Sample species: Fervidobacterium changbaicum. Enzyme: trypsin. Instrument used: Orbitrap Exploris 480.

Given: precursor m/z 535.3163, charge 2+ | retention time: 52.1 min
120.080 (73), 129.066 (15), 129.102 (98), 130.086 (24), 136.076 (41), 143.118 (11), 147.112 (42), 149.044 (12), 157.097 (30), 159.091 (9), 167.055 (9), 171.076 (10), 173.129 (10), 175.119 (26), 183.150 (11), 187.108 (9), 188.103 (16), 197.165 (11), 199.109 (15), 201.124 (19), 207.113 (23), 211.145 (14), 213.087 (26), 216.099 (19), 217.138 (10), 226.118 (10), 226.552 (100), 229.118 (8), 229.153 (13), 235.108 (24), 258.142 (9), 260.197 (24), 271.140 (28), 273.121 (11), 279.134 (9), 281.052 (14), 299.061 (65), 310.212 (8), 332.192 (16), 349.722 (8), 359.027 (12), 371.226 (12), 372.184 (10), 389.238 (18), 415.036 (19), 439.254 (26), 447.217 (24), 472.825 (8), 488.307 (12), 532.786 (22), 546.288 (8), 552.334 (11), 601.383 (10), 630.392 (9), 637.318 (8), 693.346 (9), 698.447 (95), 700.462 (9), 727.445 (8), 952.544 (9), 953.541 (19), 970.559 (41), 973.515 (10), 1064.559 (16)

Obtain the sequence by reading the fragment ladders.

The precursor sits at m/z 535.3163 with charge 2+, so the neutral mass is 1068.618 Da.

y-ion series, C-terminus onward, starting at 19.018 (water plus a proton):
y1 147.112: +128.094 = K
y2 260.197: +113.085 = L/I
y3 389.238: +129.041 = E
y4 488.307: +99.069 = V
y5 601.383: +113.076 = L/I
y6 698.447: +97.064 = P
y ion 970.559: +272.112 = a gap of unknown composition
Beyond the last y ion, up to the whole peptide (MH+): 99.07 = V

b series, reading in from the N-terminus, initial value a proton (1.007):
b ion 157.097: +156.090 = a gap that may be R, or G + V (this step gives no order)
b ion 271.140: +114.043 = N
b ion 372.184: +101.044 = T

Given the precursor mass, the b ion at 157.097 and the y ion at 970.559 break bonds that are 57.02 apart: G

Answer: the peptide is VGNTPLVELK, with calculated mass 1068.618 Da. The mass differences alone cannot distinguish L from I.

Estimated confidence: 99%
Identified fragments:
ion	m/z
a2	129.102
y1-NH3	130.086
y1	147.112
b2	157.097
y2	260.197
b3	271.140
internal GNT	273.121
internal PLV	310.212
y6++	349.722
y3-H2O	371.226
b4	372.184
y3	389.238
internal PLVE	439.254
y4	488.307
internal PLVEL	552.334
y5	601.383
y6	698.447
y9-H2O	952.544
y9-NH3	953.541
y9	970.559